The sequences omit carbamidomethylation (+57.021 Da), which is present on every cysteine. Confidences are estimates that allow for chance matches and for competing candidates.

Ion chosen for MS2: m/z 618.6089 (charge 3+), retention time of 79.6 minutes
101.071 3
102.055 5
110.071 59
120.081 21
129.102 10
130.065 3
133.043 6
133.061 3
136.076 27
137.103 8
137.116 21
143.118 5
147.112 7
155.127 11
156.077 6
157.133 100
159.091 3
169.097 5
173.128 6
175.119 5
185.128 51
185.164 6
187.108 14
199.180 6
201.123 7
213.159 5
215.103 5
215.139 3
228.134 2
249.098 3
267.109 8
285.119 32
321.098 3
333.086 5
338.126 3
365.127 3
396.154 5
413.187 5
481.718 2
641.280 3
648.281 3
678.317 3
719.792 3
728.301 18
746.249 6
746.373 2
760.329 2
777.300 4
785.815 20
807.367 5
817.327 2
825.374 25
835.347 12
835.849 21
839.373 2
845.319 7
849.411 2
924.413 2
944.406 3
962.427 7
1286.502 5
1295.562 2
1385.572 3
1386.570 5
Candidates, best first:
1) AIVDCGFEHPSEVQHE, probability 99%
Modifications: only the fixed ones
Calculated mass: 1852.8050 Da
Precursor mass error: -0.1 ppm
Share of listed intensity explained: 71%
Residues the ladder does not order: A1-I2, G6-E8, P10-S11, E12-Q14, H15-E16
Explained peaks: 101.071 is imm. Q, 102.055 is imm. E, 110.071 is imm. H, 120.081 is imm. F, 133.043 is imm. C(cam), 157.133 is a2, 185.128 is b2, 185.164 is internal IV-CO, 187.108 is internal VD-CO, 213.159 is internal IV, 215.103 is internal VD, 228.134 is internal VQ, 267.109 is y2-H2O, 285.119 is y2, 333.086 is internal DCG, 365.127 is internal CGF, 396.154 is y3-NH3, 413.187 is y7++, 481.718 is y8++, 641.280 is y5, 648.281 is y11++, 678.317 is internal PSEVQH, 719.792 is y12-NH3++, 728.301 is y12++, 777.300 is y13-NH3++, 785.815 is y13++, 807.367 is y7-H2O, 825.374 is y7, 835.347 is y14++, 835.849 is y14++ M+1, 962.427 is y8, 1295.562 is y11

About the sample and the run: The sample derives from Homo sapiens. Sample details: material: formalin-fixed paraffin-embedded tumor tissue; clinical group: diffuse large B-cell lymphoma; mixed: patient tumor and super-SILAC cell line standard; extract: tryptic peptides, strong anion exchange fractionation. Fragmentation used: HCD.